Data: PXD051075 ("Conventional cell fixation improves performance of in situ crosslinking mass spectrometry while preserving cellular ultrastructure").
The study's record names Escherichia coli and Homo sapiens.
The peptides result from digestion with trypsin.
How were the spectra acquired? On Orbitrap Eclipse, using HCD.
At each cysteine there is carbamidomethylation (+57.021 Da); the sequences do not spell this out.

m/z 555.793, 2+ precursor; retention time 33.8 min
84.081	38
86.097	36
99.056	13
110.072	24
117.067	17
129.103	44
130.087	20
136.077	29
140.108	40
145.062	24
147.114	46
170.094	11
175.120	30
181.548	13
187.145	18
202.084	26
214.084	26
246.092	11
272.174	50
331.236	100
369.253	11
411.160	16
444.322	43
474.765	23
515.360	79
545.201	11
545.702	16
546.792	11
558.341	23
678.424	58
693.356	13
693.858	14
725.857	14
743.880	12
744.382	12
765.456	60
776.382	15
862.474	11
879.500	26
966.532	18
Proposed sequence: GSSNSYAIK[Propionyl]K (0.90)
Modified residues: propionylation on K9 | Elemental formula: C48H79N13O17 | Theoretical neutral mass: 1109.5717 Da | Matched intensity: 68% | Protein match: Small ribosomal subunit protein uS7 (RPS5, P46782) | Residues: 183-192 | Protein's organism: Homo sapiens | Neutral mass: 1109.571 Da | Order taken from the database: G1-S2
Peak assignments: imm K-NH3 at 84.081, imm L/I at 86.097, a2 at 117.067, y1-H2O at 129.103, y1-NH3 at 130.087, imm Y at 136.077, b2 at 145.062, y1 at 147.114, internal SN at 202.084, b3-H2O at 214.084, y2 at 331.236, internal AIK[Propionyl] at 369.253, y3 at 444.322, y8-H2O(2+) at 474.765, y4 at 515.360, p-H2O(2+) at 546.792, y5 at 678.424, y6 at 765.456, y7-NH3 at 862.474, y7 at 879.500, y8 at 966.532